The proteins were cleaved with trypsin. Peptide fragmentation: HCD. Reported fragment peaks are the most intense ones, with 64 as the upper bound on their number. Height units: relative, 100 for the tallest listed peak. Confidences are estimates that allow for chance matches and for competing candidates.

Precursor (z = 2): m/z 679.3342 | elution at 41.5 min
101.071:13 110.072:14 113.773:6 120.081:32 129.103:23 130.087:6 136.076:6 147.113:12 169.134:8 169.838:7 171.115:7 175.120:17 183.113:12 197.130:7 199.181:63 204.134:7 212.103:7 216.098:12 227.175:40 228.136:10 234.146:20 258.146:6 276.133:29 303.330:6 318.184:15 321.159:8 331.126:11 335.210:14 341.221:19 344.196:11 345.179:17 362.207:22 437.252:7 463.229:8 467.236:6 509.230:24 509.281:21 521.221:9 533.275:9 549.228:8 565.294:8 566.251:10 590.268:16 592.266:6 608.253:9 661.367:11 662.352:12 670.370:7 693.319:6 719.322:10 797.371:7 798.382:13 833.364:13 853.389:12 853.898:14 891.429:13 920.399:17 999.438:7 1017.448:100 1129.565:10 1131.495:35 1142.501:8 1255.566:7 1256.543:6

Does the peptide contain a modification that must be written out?
No, none.

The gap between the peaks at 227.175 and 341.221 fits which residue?
gap=114.046; residue=asparagine (N); residue mass=114.043

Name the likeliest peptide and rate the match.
{"ILNPSNEGEQEK": "99%"}

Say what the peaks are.
101.071 Q immonium; 129.103 y1-H2O; 130.087 y1-NH3; 147.113 y1; 199.181 a2; 212.103 int NP; 227.175 b2; 228.136 int LN; 258.146 y2-H2O; 331.126 int SNE; 341.221 b3; 509.230 y9++; 566.251 y10++; 719.322 y6; 833.364 y7; 920.399 y8; 999.438 y9-H2O; 1017.448 y9; 1131.495 y10

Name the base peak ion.
Ion y9 is the peak at m/z 1017.448: the last 9 residues (PSNEGEQEK), charge 1+.

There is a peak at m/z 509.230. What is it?
Ion: y9++. m/z: 509.230. Corresponds to the last 9 residues (PSNEGEQEK), charge 2+.